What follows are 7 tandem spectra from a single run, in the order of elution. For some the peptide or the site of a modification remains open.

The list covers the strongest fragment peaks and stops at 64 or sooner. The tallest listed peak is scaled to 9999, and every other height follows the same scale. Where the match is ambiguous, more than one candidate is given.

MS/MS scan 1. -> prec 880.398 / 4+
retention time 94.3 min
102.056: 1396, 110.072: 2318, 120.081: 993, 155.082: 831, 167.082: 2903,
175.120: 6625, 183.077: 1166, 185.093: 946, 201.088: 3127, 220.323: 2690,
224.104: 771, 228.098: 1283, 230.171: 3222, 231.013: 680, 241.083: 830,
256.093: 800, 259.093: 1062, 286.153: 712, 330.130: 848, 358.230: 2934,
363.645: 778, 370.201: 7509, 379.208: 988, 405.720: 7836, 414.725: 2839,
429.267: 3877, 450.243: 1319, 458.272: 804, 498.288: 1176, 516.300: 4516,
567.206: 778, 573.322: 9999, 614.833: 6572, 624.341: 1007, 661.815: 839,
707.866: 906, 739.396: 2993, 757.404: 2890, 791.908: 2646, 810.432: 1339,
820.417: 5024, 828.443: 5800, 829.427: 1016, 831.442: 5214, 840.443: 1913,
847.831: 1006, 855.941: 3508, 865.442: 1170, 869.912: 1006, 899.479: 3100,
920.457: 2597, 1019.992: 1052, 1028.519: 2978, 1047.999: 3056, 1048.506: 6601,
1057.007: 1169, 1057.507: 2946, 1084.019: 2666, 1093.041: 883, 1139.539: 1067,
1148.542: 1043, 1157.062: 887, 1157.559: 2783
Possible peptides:
1) (tmt)-GAASGPSAAEEAGS(ph)EEAGPAGEPRGSQAS(ph)FLQR, favoured, 80%
2) (tmt)-GAASGPSAAEEAGS(ph)EEAGPAGEPRGS(ph)QASFLQR, outside chance, 20%
The fragments leave the site open.
What each peak is under the best match: 102.056 (immonium E); 120.081 (immonium F); 155.082 (internal-GP); 167.082 (internal-PS-H2O); 175.120 (y1+); 183.077 (internal-AE-H2O); 185.093 (internal-PS); 201.088 (internal-AE); 230.171 (whole tag); 241.083 (internal-EE-H2O); 259.093 (internal-EE); 286.153 (y2-NH3+); 330.130 (internal-AEE); 358.230 (b2+); 429.267 (b3+); 498.288 (b4-H2O+); 516.300 (b4+); 573.322 (b5+); 614.833 (y11-H3PO4++); 707.866 (y13-H3PO4++); 739.396 (b7-H2O+); 757.404 (b7+); 791.908 (y15-H3PO4++); 810.432 (b8-H2O+); 820.417 (y16-H3PO4++); 828.443 (b8+); 831.442 (y7-H3PO4+); 855.941 (y17-H3PO4++); 899.479 (b9+); 920.457 (y18-H3PO4++); 1028.519 (b10+); 1157.559 (b11+)

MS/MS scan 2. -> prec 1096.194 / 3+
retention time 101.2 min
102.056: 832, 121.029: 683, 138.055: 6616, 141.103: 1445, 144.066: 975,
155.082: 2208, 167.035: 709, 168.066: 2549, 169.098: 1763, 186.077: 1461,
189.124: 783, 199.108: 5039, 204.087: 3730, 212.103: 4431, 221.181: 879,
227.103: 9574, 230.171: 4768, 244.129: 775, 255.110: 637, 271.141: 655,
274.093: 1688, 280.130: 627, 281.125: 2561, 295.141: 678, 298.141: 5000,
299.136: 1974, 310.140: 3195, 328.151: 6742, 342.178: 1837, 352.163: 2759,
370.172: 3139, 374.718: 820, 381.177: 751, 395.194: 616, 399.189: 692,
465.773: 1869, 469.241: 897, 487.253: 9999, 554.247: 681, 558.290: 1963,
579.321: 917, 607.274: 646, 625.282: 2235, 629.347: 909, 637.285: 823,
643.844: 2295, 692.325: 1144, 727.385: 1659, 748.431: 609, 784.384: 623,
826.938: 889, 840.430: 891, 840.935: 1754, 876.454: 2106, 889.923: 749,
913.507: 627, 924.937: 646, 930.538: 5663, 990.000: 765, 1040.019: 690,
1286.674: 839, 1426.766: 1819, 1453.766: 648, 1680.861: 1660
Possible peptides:
1) (tmt)-FQSRLS(ph)PEEPAPEAPETPETPEAPGGSAV, probable, 90%
Chemical formula: C137[13C]4H218N34[15N]O53P; Intensity explained: 50%; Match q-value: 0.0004; Order not shown by the fragments: F1-R4, L5-E9, P10-A14, P15-T20, P21-E22, P24-S27, A28-V29
What each peak is: 102.056 (immonium E); 189.124 (y2+); 212.103 (internal-PGG); 230.171 (whole tag); 280.130 (internal-EPA-H2O); 298.141 (internal-EPA); 299.136 (internal-PGGS); 310.140 (internal-PET-H2O); 328.151 (internal-PET); 370.172 (internal-PGGSA); 374.718 (b4++); 395.194 (internal-EPAP); 399.189 (internal-APET); 465.773 (b6-H3PO4++); 469.241 (y6-H2O+); 487.253 (y6+); 554.247 (internal-PETPE); 558.290 (y7+); 625.282 (internal-PEAPET); 692.325 (b9++); 727.385 (b11-H3PO4++); 748.431 (b4+); 784.384 (y9+); 840.430 (b13-H3PO4++); 840.935 (b13-H3PO4++ isotope); 924.937 (b14++); 930.538 (b6-H3PO4+); 1453.766 (b11-H3PO4+)

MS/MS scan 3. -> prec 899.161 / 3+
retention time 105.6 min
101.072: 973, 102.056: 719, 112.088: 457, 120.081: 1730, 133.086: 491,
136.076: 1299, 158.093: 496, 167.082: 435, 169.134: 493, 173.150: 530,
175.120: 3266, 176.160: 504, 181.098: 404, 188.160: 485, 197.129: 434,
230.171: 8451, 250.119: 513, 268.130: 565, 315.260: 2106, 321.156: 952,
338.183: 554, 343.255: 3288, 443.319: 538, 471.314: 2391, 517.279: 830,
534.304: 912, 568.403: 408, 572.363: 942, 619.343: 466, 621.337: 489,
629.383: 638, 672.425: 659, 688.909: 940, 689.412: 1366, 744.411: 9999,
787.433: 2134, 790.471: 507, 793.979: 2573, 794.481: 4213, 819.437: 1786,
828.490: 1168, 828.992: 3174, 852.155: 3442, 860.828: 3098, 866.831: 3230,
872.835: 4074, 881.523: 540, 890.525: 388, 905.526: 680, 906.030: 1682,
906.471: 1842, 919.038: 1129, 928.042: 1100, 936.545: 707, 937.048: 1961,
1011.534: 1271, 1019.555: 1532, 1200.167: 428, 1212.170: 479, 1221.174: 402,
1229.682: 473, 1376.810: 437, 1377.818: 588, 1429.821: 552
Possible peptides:
1) (tmt)-LQTGDPTS(ph)PIK(tmt)LSPTSPVYR, probable, 95%
Chemical formula: C112[13C]8H198N27[15N]2O38P; Intensity explained: 60%; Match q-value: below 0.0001; Order not shown by the fragments: P6-S8, P9-I10, P14-T15, P17-V18
What each peak is: 101.072 (immonium Q); 112.088 (immonium R-NH3); 136.076 (immonium Y); 158.093 (y1-NH3+); 169.134 (internal-PV-CO); 175.120 (y1+); 197.129 (internal-PV); 230.171 (whole tag); 315.260 (a1+); 321.156 (y2-NH3+); 338.183 (y2+); 343.255 (b1+); 443.319 (a2+); 471.314 (b2+); 517.279 (y4-NH3+); 534.304 (y4+); 568.403 (internal-PIK(tmt)); 572.363 (b3+); 621.337 (y5+); 629.383 (b4+); 688.909 (y10++); 689.412 (y10++ isotope); 744.411 (b5+); 793.979 (y12++); 794.481 (y12++ isotope); 819.437 (y7+); 828.490 (y13-H3PO4++); 906.471 (y8+); 1011.534 (b8-H3PO4+); 1019.555 (y9+); 1376.810 (y10+); 1377.818 (y10+ isotope)

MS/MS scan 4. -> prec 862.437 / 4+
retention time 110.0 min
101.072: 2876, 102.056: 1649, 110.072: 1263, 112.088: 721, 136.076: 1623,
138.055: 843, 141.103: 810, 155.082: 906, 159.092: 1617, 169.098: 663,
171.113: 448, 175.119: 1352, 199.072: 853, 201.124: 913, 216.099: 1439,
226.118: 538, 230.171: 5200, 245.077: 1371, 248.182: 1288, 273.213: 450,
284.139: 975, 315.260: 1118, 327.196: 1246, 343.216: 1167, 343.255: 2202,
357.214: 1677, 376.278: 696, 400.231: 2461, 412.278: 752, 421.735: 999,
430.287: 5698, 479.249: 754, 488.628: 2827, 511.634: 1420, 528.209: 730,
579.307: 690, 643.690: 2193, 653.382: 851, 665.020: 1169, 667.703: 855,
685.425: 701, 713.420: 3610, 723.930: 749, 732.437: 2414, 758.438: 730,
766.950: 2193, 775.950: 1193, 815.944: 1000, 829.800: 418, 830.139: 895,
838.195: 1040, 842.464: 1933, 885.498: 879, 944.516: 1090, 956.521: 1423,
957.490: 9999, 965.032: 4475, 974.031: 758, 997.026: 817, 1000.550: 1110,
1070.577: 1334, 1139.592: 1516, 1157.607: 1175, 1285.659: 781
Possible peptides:
1) (tmt)-LSPWEDLSQAPTM(ox)DS(ph)PLEK(tmt)NPRPAGR, probable, 95%
Chemical formula: C141[13C]8H239N38[15N]2O49PS; Intensity explained: 67%; Order not shown by the fragments: P3-W4, A10-D14, P16-N20, P21-R22, P23-G25
What each peak is: 101.072 (immonium Q); 102.056 (immonium E); 112.088 (immonium R-NH3); 141.103 (internal-AP-CO); 159.092 (immonium W); 169.098 (internal-AP); 175.119 (y1+); 201.124 (internal-LS); 216.099 (internal-SQ); 226.118 (internal-PAG); 230.171 (whole tag); 245.077 (internal-ED); 284.139 (internal-PW); 315.260 (a1+); 327.196 (y6++); 343.255 (b1+); 400.231 (y4+); 412.278 (b2-H2O+); 430.287 (b2+); 488.628 (y11+++); 528.209 (internal-PWED); 653.382 (y6+); 685.425 (a4+); 713.420 (b4+); 723.930 (y11-NH3++); 732.437 (y11++); 766.950 (y12-H3PO4++); 815.944 (y12++); 842.464 (b5+); 957.490 (b6+); 997.026 (y16-H3PO4++); 1070.577 (b7+); 1139.592 (b8-H2O+); 1157.607 (b8+); 1285.659 (b9+)

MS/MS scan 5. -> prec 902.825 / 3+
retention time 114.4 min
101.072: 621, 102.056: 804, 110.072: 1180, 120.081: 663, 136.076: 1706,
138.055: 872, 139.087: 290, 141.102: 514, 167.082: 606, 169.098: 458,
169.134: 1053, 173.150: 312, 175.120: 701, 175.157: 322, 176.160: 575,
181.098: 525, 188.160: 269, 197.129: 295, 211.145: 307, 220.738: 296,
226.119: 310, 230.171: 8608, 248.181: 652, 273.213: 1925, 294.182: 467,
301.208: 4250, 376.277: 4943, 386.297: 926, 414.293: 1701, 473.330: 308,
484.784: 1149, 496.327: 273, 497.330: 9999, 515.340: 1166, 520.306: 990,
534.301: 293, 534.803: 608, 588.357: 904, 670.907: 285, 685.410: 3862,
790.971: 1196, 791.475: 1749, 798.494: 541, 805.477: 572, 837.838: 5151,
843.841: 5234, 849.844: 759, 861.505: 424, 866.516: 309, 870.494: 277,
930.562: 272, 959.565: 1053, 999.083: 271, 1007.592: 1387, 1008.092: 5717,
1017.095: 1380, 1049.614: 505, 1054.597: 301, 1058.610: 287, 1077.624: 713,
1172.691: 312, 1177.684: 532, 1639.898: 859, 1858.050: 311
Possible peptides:
1) (tmt)-AIT(ph)PPVAS(ph)PVGRPLYLPPDK(tmt), probable, 90%
Chemical formula: C114[13C]8H200N26[15N]2O36P2; Intensity explained: 51%; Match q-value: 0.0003; Order not shown by the fragments: T3-S8, P9-Y15, P18-D19
What each peak is: 136.076 (immonium Y); 230.171 (whole tag); 273.213 (a1+); 294.182 (internal-PPV); 301.208 (b1+); 376.277 (y1+); 386.297 (a2+); 414.293 (b2+); 497.330 (b3-H3PO4+); 588.357 (y3+); 685.410 (y4+); 790.971 (y12++); 791.475 (y12++ isotope); 798.494 (y5+); 1007.592 (y17-H3PO4++)

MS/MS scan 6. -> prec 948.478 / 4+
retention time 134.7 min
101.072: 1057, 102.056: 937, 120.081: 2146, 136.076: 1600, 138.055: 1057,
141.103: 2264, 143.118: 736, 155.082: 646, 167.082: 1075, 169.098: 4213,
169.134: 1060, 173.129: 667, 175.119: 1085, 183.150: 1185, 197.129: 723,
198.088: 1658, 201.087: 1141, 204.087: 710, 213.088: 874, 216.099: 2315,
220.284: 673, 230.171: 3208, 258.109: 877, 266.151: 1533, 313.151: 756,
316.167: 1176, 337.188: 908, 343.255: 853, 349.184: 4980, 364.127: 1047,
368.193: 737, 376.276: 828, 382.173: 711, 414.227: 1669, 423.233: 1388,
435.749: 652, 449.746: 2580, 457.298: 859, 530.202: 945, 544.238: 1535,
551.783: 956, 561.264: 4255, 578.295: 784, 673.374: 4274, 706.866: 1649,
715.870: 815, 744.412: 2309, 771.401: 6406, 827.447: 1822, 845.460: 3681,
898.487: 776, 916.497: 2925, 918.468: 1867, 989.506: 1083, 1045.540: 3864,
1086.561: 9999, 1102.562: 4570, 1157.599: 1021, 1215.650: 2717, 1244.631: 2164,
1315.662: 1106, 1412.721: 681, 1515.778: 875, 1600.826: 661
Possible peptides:
1) (tmt)-LNTDATAEGLNTVAPVS(ph)PSQSLASAPAFPIPDSSR, favoured, 70%
2) (tmt)-LNTDATAEGLNTVAPVSPS(ph)QSLASAPAFPIPDSSR, outside chance, 15%
3) (tmt)-LNTDATAEGLNT(ph)VAPVSPSQSLASAPAFPIPDSSR, outside chance, 5%
The fragments leave the site open.
What each peak is under the best match: 101.072 (immonium Q); 102.056 (immonium E); 120.081 (immonium F); 141.103 (internal-AP-CO); 169.098 (internal-AP); 169.134 (internal-PV-CO); 175.119 (y1+); 197.129 (internal-PV); 198.088 (internal-NT-H2O); 201.087 (internal-AE); 213.088 (internal-PD); 216.099 (internal-NT); 230.171 (whole tag); 258.109 (internal-AEG); 313.151 (internal-PSQ); 316.167 (internal-PAF); 343.255 (b1+); 349.184 (y3+); 364.127 (internal-PVS(ph)); 457.298 (b2+); 544.238 (y5-NH3+); 561.264 (y5+); 673.374 (b4+); 744.412 (b5+); 771.401 (y7+); 827.447 (b6-H2O+); 845.460 (b6+); 898.487 (b7-H2O+); 916.497 (b7+); 918.468 (y8+); 989.506 (y9+); 1045.540 (b8+); 1086.561 (y10+); 1102.562 (b9+); 1157.599 (y11+); 1215.650 (b10+); 1244.631 (y12+); 1315.662 (y13+); 1412.721 (b12-H2O+); 1515.778 (y15+)

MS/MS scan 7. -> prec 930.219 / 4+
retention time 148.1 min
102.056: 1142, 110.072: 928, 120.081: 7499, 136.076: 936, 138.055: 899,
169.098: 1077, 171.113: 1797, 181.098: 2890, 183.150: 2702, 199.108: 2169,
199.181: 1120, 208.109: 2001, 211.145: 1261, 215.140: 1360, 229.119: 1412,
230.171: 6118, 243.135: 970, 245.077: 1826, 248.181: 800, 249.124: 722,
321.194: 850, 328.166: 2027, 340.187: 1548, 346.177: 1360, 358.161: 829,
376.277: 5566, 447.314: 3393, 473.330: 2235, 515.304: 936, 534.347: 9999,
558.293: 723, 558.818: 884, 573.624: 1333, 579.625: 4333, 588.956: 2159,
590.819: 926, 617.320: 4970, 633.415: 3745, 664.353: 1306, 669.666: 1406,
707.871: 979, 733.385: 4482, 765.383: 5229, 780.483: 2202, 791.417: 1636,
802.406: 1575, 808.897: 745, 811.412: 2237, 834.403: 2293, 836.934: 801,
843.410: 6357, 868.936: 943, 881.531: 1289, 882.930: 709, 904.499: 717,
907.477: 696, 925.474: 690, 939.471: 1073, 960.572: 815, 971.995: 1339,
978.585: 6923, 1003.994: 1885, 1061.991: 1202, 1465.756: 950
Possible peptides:
1) (tmt)-M(ox)K(tmt)ESETFSDSS(ph)PIEIIDEFPTFVSAK(tmt), probable, 95%
Chemical formula: C155[13C]12H261N31[15N]3O56PS; Intensity explained: 65%; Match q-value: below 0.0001; Order not shown by the fragments: M1-T6, S11-E14, I15-F19
What each peak is: 102.056 (immonium E); 120.081 (immonium F); 171.113 (internal-PT-CO); 181.098 (internal-PT-H2O); 183.150 (internal-PI-CO); 199.108 (internal-PT); 211.145 (internal-PI); 215.140 (internal-IE-CO); 229.119 (internal-ID); 230.171 (whole tag); 243.135 (internal-IE); 245.077 (internal-DE); 249.124 (internal-TF); 328.166 (internal-FPT-H2O); 340.187 (internal-PIE); 346.177 (internal-FPT); 358.161 (internal-IDE); 376.277 (y1+); 447.314 (y2+); 534.347 (y3+); 590.819 (b6++); 633.415 (y4+); 664.353 (b7++); 707.871 (b8++); 765.383 (b9++); 780.483 (y5+); 808.897 (b10++); 843.410 (b11-H3PO4++); 881.531 (y6+); 960.572 (y7-H2O+); 978.585 (y7+); 1061.991 (b14++); 1465.756 (b9-CH4SO+)

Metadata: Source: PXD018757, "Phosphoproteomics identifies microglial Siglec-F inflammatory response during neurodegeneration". The sample was prepared from Mus musculus. Sample conditions: method: TMT labelled, phosphopeptide enrichment, LC-MS/MS. The digest was prepared with trypsin. Fragmentation = HCD.